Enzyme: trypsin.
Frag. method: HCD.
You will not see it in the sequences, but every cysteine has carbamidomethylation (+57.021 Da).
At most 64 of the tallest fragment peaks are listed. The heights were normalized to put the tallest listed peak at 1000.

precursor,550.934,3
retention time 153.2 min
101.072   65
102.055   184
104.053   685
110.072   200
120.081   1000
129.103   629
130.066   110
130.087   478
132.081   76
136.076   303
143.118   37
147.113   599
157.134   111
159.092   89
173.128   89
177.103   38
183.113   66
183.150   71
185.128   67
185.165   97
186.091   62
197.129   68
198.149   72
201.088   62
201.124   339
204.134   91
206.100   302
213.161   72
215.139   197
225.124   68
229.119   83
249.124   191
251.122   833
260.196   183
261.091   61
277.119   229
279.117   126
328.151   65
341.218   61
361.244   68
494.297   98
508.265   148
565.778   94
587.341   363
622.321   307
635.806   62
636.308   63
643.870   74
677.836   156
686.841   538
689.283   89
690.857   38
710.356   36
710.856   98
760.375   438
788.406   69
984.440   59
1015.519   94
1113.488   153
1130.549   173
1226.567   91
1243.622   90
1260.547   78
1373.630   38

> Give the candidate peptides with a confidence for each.
MFEIDYSRDSFLK (99%)

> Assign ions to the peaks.
immonium E (102.055), immonium M (104.053), immonium F (120.081), y1-18 (129.103), y1-17 (130.087), immonium Y (136.076), y1 (147.113), int. ID-28 (201.124), y3^2+ (204.134), int. ID (229.119), int. FE-28 (249.124), a2 (251.122), y2 (260.196), int. FE (277.119), b2 (279.117), y4 (494.297), y8^2+ (508.265), y9^2+ (565.778), y10^2+ (622.321), y11-18^2+ (677.836), y11^2+ (686.841), y12^2+ (760.375), y8 (1015.519), y9 (1130.549), y10 (1243.622)

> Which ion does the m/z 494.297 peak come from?
The peak at m/z 494.297 is the ion y4, which here means the last 4 residues (SFLK), charge 1+.

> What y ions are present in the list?
y1, y2, y3, y4, y8, y9, y10, y11 and y12.

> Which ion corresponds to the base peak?
The ion observed at m/z 120.081 is immonium F. It represents the immonium ion of phenylalanine.